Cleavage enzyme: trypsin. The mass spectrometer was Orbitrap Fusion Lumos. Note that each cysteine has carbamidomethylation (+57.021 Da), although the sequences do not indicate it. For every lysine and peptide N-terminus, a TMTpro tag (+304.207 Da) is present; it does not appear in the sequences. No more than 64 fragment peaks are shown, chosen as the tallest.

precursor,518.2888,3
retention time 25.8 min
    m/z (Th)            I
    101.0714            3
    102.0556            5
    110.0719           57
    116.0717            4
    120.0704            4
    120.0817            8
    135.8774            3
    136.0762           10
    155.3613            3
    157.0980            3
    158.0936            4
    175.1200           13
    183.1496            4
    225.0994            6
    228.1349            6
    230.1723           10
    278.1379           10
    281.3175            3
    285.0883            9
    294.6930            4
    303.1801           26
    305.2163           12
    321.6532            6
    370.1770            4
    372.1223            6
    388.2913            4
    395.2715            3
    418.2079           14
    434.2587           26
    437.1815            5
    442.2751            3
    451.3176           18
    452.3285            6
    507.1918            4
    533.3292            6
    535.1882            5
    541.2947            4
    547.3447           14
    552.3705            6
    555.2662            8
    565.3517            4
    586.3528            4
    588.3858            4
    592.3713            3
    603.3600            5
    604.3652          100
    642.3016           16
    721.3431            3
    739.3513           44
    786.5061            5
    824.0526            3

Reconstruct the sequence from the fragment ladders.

Precursor at m/z 518.2888 and 3+, hence neutral mass 1551.845 Da.

y series from the C-terminal end, starting value H2O + H+ (19.018):
y1 175.1200: +156.1022 = R
y ion 303.1801: +128.0601 = a gap, perhaps Q, or A + G
y ion 418.2079: +115.0278 = D
y ion 555.2662: +137.0583 = H
y ion 642.3016: +87.0354 = S
y ion 739.3513: +97.0497 = P
From the last y ion to the whole peptide (MH+): 813.50 = unidentified residues

b ladder (N-terminus first), start = proton (1.007):
b1 434.2587: +433.2514 = E with the terminal +304.21
b2 547.3447: +113.0860 = L/I
b3 604.3652: +57.0205 = G

Between the cleavages of b 604.3652 and y 739.3513, by the precursor mass: 210.14 = a gap, perhaps L/I + P

What the steps support is ELG(210.14 Da)PSHD(128.0601 Da)R; they leave the rest open. L is written for L/I.

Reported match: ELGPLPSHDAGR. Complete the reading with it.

- PL: calculated 210.137, observed 210.14
- AG: calculated 128.059, observed 128.0601
Its calculated mass is 1551.833 Da, and the precursor gives 1551.845.

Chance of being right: 99%
Peak identities: 102.0556 Imm-E, 110.0719 Imm-H, 158.0936 y1-NH3, 175.1200 y1, 225.0994 int. SH, 278.1379 y5^2, 303.1801 y3, 305.2163 intact tag, 321.6532 y6^2, 370.1770 y7^2, 418.2079 y4, 434.2587 b1, 437.1815 int. PSHD, 547.3447 b2, 555.2662 y5, 586.3528 b3-H2O, 604.3652 b3, 642.3016 y6, 721.3431 y7-H2O, 739.3513 y7